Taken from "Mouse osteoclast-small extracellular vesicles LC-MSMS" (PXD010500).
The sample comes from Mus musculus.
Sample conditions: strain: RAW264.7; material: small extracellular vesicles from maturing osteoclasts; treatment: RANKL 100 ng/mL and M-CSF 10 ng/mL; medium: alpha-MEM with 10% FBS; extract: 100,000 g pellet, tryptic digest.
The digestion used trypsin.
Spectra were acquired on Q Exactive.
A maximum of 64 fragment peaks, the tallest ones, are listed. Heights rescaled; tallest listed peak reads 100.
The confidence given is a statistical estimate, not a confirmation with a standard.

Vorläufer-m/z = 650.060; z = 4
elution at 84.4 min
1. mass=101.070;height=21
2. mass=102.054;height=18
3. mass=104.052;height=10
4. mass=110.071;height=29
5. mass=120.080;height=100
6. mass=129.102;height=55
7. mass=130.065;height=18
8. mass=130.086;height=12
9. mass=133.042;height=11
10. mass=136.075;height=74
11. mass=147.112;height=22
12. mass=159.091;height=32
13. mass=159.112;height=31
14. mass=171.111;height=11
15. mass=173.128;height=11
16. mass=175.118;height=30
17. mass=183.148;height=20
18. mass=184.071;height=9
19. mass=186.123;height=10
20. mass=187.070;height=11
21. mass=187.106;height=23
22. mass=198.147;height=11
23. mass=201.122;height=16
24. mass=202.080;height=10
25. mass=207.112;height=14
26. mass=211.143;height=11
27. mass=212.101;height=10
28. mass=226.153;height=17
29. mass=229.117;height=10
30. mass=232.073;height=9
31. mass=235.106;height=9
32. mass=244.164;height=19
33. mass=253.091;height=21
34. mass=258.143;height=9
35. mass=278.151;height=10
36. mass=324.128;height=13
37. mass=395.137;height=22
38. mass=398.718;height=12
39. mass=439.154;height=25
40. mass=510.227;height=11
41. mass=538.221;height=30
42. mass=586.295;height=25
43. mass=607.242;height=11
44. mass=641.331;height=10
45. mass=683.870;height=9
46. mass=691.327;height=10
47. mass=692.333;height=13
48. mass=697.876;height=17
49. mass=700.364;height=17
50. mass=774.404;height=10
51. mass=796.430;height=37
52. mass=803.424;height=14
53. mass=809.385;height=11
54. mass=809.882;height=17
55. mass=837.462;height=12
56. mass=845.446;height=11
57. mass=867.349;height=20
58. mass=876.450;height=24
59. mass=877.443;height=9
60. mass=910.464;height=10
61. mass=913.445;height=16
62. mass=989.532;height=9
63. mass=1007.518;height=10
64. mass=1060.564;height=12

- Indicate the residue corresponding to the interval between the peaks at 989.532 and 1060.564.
  Here the gap is 71.032, a match for alanine (A) with its residue mass of 71.037.

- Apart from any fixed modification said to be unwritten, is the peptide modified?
  Reportable modification: yes; carbamidomethylation on C12.

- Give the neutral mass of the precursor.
  Applying (m/z − 1.00728) × 4 yields 2596.211 Da.

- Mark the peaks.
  {"imm. Y": 136.075, "y1-H2O+": 129.102, "b5+": 538.221, "imm. H": 110.071, "b4+": 439.154, "y8+": 876.450, "y1+": 147.112, "internal YAC[+57.0215]": 395.137, "imm. Q": 101.070, "b2+": 253.091, "b8+": 867.349, "y14++ isotope": 809.882, "y12++": 692.333, "b3+": 324.128, "y10+": 1060.564, "y1-NH3+": 130.086, "imm. C(cam)": 133.042, "b6-H2O+": 607.242, "a5+": 510.227, "y14++": 809.385, "y6+": 691.327, "imm. M": 104.052, "y2+": 278.151, "y9+": 989.532}

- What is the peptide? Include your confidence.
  {"DHADVSNQLYAC[+57.0215]YAIGKDVQAMK": 0.99}